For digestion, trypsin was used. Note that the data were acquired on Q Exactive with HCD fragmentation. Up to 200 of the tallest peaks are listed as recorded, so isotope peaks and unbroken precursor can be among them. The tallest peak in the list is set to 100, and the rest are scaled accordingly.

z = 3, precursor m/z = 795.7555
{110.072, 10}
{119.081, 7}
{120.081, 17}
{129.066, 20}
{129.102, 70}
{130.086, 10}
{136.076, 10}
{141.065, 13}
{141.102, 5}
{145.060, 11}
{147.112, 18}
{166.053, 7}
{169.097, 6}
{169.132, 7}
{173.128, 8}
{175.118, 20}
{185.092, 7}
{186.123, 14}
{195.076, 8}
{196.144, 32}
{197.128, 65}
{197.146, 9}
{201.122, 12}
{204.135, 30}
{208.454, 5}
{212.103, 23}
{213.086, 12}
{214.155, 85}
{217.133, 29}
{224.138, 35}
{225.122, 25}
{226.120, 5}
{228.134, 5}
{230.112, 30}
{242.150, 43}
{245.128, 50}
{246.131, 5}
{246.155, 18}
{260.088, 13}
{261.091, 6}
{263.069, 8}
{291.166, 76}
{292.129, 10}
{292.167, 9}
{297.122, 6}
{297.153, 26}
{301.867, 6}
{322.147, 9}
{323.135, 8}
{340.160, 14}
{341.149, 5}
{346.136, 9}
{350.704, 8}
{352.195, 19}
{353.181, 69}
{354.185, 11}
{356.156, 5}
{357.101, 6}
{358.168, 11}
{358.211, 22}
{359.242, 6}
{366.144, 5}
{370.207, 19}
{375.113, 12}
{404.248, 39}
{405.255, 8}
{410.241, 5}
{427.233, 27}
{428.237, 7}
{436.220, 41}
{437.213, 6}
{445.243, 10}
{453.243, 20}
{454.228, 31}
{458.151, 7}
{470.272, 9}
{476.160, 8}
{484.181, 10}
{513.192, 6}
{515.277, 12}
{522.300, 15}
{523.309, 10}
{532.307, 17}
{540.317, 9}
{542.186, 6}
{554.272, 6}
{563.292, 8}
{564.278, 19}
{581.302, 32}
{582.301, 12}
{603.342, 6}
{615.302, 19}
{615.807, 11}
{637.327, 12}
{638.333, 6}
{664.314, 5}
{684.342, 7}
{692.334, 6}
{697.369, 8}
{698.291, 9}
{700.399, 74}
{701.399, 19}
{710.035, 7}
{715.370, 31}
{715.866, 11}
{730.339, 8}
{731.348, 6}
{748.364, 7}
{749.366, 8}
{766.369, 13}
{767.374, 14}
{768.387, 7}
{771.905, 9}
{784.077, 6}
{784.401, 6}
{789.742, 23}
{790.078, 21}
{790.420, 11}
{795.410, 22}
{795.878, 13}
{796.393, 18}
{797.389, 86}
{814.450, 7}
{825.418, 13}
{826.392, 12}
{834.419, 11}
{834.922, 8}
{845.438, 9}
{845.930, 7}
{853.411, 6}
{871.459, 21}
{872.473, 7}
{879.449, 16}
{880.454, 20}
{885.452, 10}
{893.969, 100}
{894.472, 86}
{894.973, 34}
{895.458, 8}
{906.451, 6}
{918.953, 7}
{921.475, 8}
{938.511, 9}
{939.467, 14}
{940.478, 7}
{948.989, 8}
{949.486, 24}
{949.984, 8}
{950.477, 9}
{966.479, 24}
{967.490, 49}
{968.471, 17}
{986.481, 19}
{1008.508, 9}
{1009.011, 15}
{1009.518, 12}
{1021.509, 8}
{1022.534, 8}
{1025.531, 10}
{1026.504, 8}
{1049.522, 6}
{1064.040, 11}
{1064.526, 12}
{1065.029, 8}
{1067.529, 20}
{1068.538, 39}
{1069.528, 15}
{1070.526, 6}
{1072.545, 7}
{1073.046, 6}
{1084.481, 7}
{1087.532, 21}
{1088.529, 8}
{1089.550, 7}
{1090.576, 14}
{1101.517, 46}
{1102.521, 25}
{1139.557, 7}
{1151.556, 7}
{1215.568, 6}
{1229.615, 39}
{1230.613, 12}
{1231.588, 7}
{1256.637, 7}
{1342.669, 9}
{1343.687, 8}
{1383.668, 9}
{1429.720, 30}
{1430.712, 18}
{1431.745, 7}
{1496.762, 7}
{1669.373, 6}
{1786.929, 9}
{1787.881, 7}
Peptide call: QLQTQPFISIKDDGNPAQISGK
Estimated probability: 99%
Other contenders: none in contention
PTMs: none; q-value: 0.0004; Residues the ladder does not order: Q1-L2, T4-Q5, S9-I10
Peak labels: 893.969 -> y17++, 894.472 -> y17++ isotope, 214.155 -> a2, 291.166 -> y3, 700.399 -> y7, 129.102 -> y1-H2O, 353.181 -> b3-NH3, 245.128 -> int. PF, 1101.517 -> y11, 242.150 -> b2, 404.248 -> y4, 1229.615 -> y12, 224.138 -> b2-H2O, 894.973 -> y17++ 2nd isotope, 581.302 -> b5-H2O, 454.228 -> b4-NH3, 715.370 -> y14++, 204.135 -> y2, 1429.720 -> y14, 230.112 -> int. QT, 217.133 -> int. PF-CO, 427.233 -> y9-H2O++, 297.153 -> int. PAQ, 1102.521 -> y11 isotope, 225.122 -> b2-NH3, 949.486 -> y18-NH3++, 212.103 -> int. NP, 789.742 -> prec-H2O+++, 358.211 -> int. PFI, 790.078 -> prec-H2O+++ isotope, 871.459 -> y9, 453.243 -> b4-H2O, 986.481 -> y10, 370.207 -> b3, 352.195 -> b3-H2O, 615.302 -> y12++, 701.399 -> y7 isotope, 147.112 -> y1, 1430.712 -> y14 isotope, 968.471 -> y10-H2O, 532.307 -> y5, 120.081 -> immonium F, 1009.011 -> y19++ isotope, 340.160 -> int. GNPA, 186.123 -> y2-H2O, 825.418 -> b7-H2O, 1009.518 -> y19++ 2nd isotope, 201.122 -> int. IS, 582.301 -> b5-H2O isotope, 1230.613 -> y12 isotope, 515.277 -> y5-NH3, 1064.040 -> y20-NH3++, 145.060 -> int. SG, 790.420 -> prec-H2O+++ 2nd isotope, 834.419 -> b15-H2O++, 354.185 -> b3-NH3 isotope, 715.866 -> y14++ isotope, 615.807 -> y12++ isotope, 1025.531 -> b9-H2O, 445.243 -> int. PFIS, 130.086 -> y1-NH3, 885.452 -> y17-NH3++, 938.511 -> b8-H2O, 1786.929 -> y17, 771.905 -> y15++, 1008.508 -> y19++, 845.438 -> y16++, 292.167 -> y3 isotope, 173.128 -> int. IS-CO, 405.255 -> y4 isotope, 834.922 -> b15-H2O++ isotope, 949.984 -> y18-NH3++ isotope, 948.989 -> y18-H2O++, 350.704 -> y7++, 1496.762 -> b13-H2O, 1084.481 -> y11-NH3, 814.450 -> y8, 1072.545 -> y20++, 918.953 -> b17-NH3++, 603.342 -> y6, 1073.046 -> y20++ isotope, 169.097 -> int. PA, 410.241 -> int. PAQI, 141.102 -> int. PA-CO, 226.120 -> int. QP, 246.131 -> int. PF isotope